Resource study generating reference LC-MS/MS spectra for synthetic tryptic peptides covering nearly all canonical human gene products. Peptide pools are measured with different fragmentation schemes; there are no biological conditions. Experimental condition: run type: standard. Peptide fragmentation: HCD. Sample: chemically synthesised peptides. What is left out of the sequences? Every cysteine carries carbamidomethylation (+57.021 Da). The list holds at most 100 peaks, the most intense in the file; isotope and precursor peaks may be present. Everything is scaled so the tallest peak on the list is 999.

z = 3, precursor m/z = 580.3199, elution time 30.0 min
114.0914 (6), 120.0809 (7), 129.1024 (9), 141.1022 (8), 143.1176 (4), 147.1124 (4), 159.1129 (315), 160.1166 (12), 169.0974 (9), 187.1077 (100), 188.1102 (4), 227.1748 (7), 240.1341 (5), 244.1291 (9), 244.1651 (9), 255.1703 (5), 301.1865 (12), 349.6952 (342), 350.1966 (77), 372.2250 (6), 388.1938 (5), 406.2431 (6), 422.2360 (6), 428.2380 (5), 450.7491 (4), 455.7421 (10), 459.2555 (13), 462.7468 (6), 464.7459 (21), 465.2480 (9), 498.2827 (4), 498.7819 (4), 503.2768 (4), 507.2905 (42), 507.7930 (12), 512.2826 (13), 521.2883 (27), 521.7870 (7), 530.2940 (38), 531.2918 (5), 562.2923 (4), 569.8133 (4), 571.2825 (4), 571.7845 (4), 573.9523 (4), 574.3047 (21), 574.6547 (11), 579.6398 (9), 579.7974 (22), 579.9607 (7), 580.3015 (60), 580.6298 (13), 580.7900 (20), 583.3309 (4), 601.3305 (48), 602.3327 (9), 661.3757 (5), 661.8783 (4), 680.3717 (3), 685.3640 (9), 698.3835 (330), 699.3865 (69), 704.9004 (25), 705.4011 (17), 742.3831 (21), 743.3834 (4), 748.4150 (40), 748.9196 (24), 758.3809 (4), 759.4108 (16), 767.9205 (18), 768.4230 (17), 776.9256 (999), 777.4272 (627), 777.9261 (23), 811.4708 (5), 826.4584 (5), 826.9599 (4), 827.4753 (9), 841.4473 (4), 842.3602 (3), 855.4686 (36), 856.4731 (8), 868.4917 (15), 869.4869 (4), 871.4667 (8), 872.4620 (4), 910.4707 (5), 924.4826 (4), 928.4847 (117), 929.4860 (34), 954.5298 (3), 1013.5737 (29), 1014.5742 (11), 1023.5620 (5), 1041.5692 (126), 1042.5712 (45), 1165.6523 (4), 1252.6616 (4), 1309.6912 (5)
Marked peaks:
129.1024  y1-H2O+
147.1124  y1+
159.1129  a2+
160.1166  a2+ M+1
169.0974  b2-H2O+
187.1077  b2+
188.1102  b2+ M+1
240.1341  int(PAA)
244.1291  b3+
244.1651  y2+
301.1865  y3+
349.6952  y8++
350.1966  y8++ M+1
372.2250  y4+
388.1938  int(GSSR)
455.7421  b10-H2O++
459.2555  y5+
464.7459  b10++
465.2480  b10++ M+1
512.2826  y6-H2O+
521.2883  b11++
521.7870  b11++ M+1
530.2940  y6+
569.8133  b12++
583.3309  y13++
601.3305  y7+
602.3327  y7+ M+1
680.3717  y8-H2O+
698.3835  y8+
699.3865  y8+ M+1
704.9004  y15++
705.4011  y15++ M+1
748.4150  y16++
748.9196  y16++ M+1
758.3809  b8+
767.9205  y17-H2O++
768.4230  y17-H2O++ M+1
776.9256  y17++
777.4272  y17++ M+1
777.9261  y17++ M+2
811.4708  y9+
826.4584  y18++
826.9599  y18++ M+1
868.4917  y10+
871.4667  b9+
910.4707  b10-H2O+
928.4847  b10+
929.4860  b10+ M+1
1013.5737  a11+
1014.5742  a11+ M+1
1023.5620  b11-H2O+
1041.5692  b11+
1042.5712  b11+ M+1
1165.6523  y13+
Proposed peptide: SVGSSRPSLGLPAASAGPK - 99%
Calculated monoisotopic mass: 1737.9373 Da
Precursor mass error: +0.3 ppm
Intensity explained: 89%
Bond coverage: 16 of 18